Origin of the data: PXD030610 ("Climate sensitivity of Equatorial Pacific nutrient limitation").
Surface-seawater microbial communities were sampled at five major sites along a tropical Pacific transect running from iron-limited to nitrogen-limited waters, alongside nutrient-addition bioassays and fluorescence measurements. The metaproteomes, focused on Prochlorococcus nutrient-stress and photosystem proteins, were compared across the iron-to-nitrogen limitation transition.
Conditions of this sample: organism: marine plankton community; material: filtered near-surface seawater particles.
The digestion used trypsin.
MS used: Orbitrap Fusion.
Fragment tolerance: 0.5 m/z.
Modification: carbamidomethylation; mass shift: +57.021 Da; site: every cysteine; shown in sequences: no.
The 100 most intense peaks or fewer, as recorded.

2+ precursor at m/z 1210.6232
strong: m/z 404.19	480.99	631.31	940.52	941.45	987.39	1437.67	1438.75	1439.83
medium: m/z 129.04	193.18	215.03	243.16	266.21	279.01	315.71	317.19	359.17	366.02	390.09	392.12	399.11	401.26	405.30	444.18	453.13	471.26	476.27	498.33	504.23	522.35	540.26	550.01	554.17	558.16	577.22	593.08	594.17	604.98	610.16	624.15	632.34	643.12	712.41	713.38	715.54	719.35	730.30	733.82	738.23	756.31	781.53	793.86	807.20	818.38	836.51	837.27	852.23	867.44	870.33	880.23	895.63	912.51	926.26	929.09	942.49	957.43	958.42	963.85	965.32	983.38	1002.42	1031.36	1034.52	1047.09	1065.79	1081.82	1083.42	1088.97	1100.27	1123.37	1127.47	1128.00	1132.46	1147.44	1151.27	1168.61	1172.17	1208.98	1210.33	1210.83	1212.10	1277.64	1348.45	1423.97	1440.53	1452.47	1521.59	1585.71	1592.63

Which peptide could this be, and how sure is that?
ELLDSYDFPGDDIPIVQVSGLK
How sure: 99%

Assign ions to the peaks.
129.04 y(1)-H2O; 215.03 a(2); 243.16 b(2) or y(2)-NH3; 317.19 y(3); 404.19 y(4); 453.13 b(4)-H2O; 471.26 b(4); 540.26 b(5)-H2O; 558.16 b(5); 631.31 y(6); 712.41 y(7)-H2O; 713.38 y(7)-NH3; 719.35 y(14) 2+; 730.30 y(7); 818.38 b(7)-H2O; 940.52 y(9); 941.45 y(9) isotope; 965.32 b(8)-H2O; 983.38 b(8); 1168.61 y(11); 1437.67 y(14); 1438.75 y(14) isotope

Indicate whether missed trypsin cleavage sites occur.
Count: 0.

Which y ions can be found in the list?
y3, y4, y6, y7, y9, y11 and y14.

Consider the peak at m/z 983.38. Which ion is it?
mz=983.38; ion=b(8); description=the first 8 residues (ELLDSYDF), charge 1+

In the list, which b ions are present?
b4, b5 and b8.